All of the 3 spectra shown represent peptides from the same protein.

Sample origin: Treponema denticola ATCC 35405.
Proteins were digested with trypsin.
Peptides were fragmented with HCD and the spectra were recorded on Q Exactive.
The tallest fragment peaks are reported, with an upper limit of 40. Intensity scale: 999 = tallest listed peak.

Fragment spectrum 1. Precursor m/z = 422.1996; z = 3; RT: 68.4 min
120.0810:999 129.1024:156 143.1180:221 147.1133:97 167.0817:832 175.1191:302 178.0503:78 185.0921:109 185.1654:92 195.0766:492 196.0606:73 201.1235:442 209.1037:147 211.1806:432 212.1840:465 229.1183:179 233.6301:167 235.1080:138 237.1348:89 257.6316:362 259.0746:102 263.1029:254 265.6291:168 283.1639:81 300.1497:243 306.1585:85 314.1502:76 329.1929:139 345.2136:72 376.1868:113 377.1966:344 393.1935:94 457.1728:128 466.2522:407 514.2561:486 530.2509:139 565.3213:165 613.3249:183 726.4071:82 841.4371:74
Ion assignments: imm. F (120.0810), y4 (514.2561), y4++ (257.6316), y3 (377.1966), y1 (175.1191), y5 (613.3249), FDL internal (376.1868), b2-H2O (259.0746), y2 (306.1585), y6 (726.4071), y7 (841.4371)
Suggested sequence: EM[Oxidation]FDLVHAMR [99%]

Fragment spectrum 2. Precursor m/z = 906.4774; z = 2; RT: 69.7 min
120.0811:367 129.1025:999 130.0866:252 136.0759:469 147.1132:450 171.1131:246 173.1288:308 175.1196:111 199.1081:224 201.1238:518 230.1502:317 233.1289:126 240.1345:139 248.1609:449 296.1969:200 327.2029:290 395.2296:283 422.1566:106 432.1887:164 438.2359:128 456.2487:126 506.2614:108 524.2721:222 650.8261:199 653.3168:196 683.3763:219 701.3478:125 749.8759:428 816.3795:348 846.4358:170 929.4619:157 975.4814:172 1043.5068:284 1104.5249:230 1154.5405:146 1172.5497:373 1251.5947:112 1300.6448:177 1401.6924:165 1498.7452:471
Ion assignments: y1-H2O (129.1025), b2 (201.1238), y12 (1498.7452), imm. Y (136.0759), y1 (147.1132), y2 (248.1609), y12++ (749.8759), y9 (1172.5497), imm. F (120.0811), y6 (816.3795), y2-H2O (230.1502), a2 (173.1288), PTK internal (327.2029), y8 (1043.5068), y3 (395.2296), y1-NH3 (130.0866), PT-CO internal (171.1131), PT internal (199.1081), y4 (524.2721), PTKENL internal (683.3763), b3-H2O (296.1969), y10++ (650.8261), y5 (653.3168), y10 (1300.6448), y11 (1401.6924), y7 (929.4619), y9-H2O (1154.5405), PTKE internal (456.2487), y11++ (701.3478), y4-H2O (506.2614), YEE internal (422.1566)
Suggested sequence: LSIPTKENLYEEFTK [99%]

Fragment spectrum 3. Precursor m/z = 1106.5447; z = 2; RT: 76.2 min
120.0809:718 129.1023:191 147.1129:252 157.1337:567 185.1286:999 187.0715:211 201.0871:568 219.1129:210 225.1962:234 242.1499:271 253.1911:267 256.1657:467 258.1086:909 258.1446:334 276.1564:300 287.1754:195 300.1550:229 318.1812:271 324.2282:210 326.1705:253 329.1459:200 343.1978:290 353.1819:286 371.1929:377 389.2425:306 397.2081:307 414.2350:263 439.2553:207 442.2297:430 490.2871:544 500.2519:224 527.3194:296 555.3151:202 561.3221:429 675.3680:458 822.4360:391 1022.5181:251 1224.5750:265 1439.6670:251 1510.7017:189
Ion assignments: b2 (185.1286), AEG internal (258.1086), imm. F (120.0809), AE internal (201.0871), a2 (157.1337), y4 (490.2871), b3 (256.1657), y6 (675.3680), b5 (442.2297), y5 (561.3221), y7 (822.4360), LAEG internal (371.1929), y2-H2O (258.1446), y3 (389.2425), y2 (276.1564), a6 (527.3194), GLF internal (318.1812), y11 (1224.5750), a5 (414.2350), y1 (147.1129), y13 (1439.6670), y9 (1022.5181), EGL internal (300.1550), EG internal (187.0715), FA internal (219.1129), b6 (555.3151), y1-H2O (129.1023), y14 (1510.7017)
Suggested sequence: ALAEGLFASQSDAEFNATLEK [99%]

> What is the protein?
Fructose-bisphosphate aldolase class 1 (fda, Q73QV3).

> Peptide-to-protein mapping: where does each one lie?
EMFDLVHAMR (45-54), LSIPTKENLYEEFTK (214-228), ALAEGLFASQSDAEFNATLEK (264-284).

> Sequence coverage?
The peptides include 46 of the 295 residues of the protein (16%).